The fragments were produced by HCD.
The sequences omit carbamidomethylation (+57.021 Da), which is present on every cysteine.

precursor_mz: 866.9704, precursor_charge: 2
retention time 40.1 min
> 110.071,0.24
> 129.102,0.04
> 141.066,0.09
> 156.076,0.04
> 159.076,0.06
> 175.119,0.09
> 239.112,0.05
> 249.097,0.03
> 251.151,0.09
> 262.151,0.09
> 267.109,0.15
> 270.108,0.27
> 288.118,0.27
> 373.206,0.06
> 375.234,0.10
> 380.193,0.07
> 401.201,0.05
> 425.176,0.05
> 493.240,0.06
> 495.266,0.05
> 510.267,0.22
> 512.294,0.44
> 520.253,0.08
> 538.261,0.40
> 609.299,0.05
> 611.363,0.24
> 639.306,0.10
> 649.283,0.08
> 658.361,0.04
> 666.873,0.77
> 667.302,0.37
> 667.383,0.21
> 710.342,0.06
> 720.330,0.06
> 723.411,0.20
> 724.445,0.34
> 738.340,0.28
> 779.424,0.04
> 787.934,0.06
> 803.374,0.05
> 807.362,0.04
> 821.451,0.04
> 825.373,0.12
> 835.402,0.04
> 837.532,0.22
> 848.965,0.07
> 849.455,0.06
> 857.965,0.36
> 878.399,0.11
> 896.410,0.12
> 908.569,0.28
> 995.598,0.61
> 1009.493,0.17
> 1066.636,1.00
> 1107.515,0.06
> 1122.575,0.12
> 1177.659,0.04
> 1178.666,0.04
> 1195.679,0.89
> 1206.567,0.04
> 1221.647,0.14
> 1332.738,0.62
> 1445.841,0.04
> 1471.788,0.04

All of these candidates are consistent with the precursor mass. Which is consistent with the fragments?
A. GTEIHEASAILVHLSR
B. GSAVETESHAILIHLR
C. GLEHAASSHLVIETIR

Option: A; peptide: GTEIHEASAILVHLSR.

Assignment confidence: 0.99
Fragment annotation: 110.071: immonium H; 141.066: b2-H2O; 159.076: b2; 175.119: y1; 239.112: internal HE-CO; 249.097: internal HE-H2O; 251.151: internal IH; 262.151: y2; 267.109: internal HE; 270.108: b3-H2O; 288.118: b3; 373.206: a4; 375.234: y3; 380.193: internal EIH; 401.201: b4; 425.176: internal HEAS; 495.266: y4-NH3; 510.267: a5; 512.294: y4; 520.253: b5-H2O; 538.261: b5; 611.363: y5; 639.306: a6; 658.361: y12-NH3^2; 666.873: y12^2; 667.302: b6; 710.342: a7; 720.330: b7-H2O; 723.411: y13^2; 724.445: y6; 738.340: b7; 779.424: y14-NH3^2; 787.934: y14^2; 807.362: b8-H2O; 825.373: b8; 837.532: y7; 857.965: precursor-H2O^2; 878.399: b9-H2O; 896.410: b9; 908.569: y8; 995.598: y9; 1009.493: b10; 1066.636: y10; 1122.575: b11; 1177.659: y11-H2O; 1178.666: y11-H2O isotope; 1195.679: y11; 1221.647: b12; 1332.738: y12; 1471.788: b14